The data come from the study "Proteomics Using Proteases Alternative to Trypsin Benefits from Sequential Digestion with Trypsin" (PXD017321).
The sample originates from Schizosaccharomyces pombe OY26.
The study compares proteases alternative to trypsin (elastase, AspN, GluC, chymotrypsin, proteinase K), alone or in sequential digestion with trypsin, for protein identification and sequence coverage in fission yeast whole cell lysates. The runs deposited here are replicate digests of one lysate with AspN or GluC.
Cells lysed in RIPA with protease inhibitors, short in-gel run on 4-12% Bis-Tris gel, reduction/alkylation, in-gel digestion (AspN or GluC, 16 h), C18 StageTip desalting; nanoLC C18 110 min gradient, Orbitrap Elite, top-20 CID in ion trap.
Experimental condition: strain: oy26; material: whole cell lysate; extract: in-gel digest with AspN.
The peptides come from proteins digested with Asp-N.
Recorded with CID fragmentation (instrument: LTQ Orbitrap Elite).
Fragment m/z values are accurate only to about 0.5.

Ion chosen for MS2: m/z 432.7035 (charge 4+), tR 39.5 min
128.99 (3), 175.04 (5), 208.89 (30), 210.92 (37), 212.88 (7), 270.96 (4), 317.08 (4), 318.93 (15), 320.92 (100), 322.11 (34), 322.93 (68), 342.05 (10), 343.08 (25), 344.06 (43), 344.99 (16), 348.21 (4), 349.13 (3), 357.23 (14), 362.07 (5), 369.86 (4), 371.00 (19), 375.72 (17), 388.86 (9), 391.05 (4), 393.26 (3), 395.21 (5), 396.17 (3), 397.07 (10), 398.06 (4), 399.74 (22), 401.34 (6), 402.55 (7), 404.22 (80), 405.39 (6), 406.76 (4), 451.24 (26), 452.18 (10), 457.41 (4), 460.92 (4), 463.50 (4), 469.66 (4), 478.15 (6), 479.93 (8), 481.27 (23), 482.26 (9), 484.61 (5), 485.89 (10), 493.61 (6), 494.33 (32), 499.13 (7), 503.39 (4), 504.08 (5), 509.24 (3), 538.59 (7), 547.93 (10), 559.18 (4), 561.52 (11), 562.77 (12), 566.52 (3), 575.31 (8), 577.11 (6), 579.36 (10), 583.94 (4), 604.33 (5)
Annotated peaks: 342.05 = b3-NH3 | 375.72 = y8 3+ | 451.24 = y3 | 452.18 = y3 isotope | 494.33 = y7 2+ | 562.77 = y8 2+ | 579.36 = y4 | 604.33 = b6
Suggested sequence: DSRSGTHNMYKEFR (99%)
Chemical formula: C72H110N24O24S
Monoisotopic mass: 1726.7846 Da
Matched intensity: 14%
Bond coverage: 4 of 13
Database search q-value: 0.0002